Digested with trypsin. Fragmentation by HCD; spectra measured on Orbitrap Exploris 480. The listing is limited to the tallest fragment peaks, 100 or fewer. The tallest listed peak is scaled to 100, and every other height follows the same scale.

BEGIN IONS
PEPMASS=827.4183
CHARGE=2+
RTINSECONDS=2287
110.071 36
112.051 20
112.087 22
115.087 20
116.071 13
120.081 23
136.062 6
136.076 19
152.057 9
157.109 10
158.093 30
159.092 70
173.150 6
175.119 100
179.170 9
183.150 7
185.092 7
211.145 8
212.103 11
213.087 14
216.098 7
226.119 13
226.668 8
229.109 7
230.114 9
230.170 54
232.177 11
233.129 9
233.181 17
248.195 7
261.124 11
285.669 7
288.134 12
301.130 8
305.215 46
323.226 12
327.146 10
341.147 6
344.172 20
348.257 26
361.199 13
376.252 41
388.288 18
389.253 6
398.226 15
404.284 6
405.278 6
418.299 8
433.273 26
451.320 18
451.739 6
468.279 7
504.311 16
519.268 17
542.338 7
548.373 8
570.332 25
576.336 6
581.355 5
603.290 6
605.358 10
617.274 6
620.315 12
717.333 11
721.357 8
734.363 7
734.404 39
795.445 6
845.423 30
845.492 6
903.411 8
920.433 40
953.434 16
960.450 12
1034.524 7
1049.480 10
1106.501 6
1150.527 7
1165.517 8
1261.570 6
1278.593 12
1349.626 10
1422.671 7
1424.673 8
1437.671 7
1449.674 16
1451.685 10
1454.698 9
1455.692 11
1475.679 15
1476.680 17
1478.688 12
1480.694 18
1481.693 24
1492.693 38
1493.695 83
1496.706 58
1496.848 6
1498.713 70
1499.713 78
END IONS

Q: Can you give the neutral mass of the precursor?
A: M = (m/z − 1.00728) × 2 = 1652.822 Da.

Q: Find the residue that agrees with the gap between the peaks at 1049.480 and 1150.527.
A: The spacing of 101.047 matches threonine (T), whose residue mass is 101.048.

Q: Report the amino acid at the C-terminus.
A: Arginine [R].

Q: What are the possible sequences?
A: (tmtpro)-AQTEWNTGTWR
ID confidence: 99%

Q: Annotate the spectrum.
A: 112.087 (imm(R-NH3)) | 157.109 (y1-H2O+) | 158.093 (y1-NH3+) | 159.092 (imm(W)) | 175.119 (y1+) | 305.215 (intact tag) | 344.172 (y2-NH3+) | 348.257 (a1+) | 361.199 (y2+) | 376.252 (b1+) | 504.311 (b2+) | 519.268 (y4+) | 603.290 (y5-NH3+) | 605.358 (b3+) | 620.315 (y5+) | 717.333 (y6-NH3+) | 734.363 (y6+) | 734.404 (b4+) | 903.411 (y7-NH3+) | 920.433 (y7+) | 1034.524 (b6+) | 1049.480 (y8+) | 1150.527 (y9+) | 1261.570 (y10-NH3+) | 1278.593 (y10+)

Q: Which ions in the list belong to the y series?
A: y1, y2, y4, y5, y6, y7, y8, y9 and y10.